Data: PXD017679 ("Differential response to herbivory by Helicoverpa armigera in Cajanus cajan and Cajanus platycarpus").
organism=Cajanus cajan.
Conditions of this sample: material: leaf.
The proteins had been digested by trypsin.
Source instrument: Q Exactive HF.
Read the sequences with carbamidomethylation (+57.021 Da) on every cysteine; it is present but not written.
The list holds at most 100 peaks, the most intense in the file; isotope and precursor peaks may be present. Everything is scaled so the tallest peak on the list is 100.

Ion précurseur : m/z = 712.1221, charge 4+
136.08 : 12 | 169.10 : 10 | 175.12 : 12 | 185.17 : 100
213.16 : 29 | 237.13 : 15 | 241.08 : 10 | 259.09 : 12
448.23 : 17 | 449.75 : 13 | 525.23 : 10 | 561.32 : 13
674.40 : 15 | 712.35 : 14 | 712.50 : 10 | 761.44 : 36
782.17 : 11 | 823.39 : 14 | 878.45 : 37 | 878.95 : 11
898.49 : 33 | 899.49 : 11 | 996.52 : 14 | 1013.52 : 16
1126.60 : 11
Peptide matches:
1. LVEELNGVHVLDIACGLDHSLILCR (prob. 90%)
Modifications: only the fixed ones; Elemental formula: C123H205N35O38S2; Calculated monoisotopic mass: 2844.4626 Da; Error: -1.2 ppm; Intensity explained: 84%; Bonds covered: 11 of 24; From protein: E3 ubiquitin-protein ligase HERC4 (KK1_013089, A0A151TIC3); Residues: 227-251; Residues whose order the peaks leave open: L1-V2, E3-V8, H9-V10, L11-G16, L23-C24
Annotation:
y1: 175.12
y3: 448.23
y4: 561.32
y5: 674.40
y6: 761.44
y7: 898.49
y7²⁺: 449.75
y8: 1013.52
y9: 1126.60
y15²⁺: 878.45
y17²⁺: 996.52
b2: 213.16
a2: 185.17
internal VH: 237.13
internal EE-H2O: 241.08
internal EE: 259.09
y15²⁺ iso1: 878.95
y7 iso1: 899.49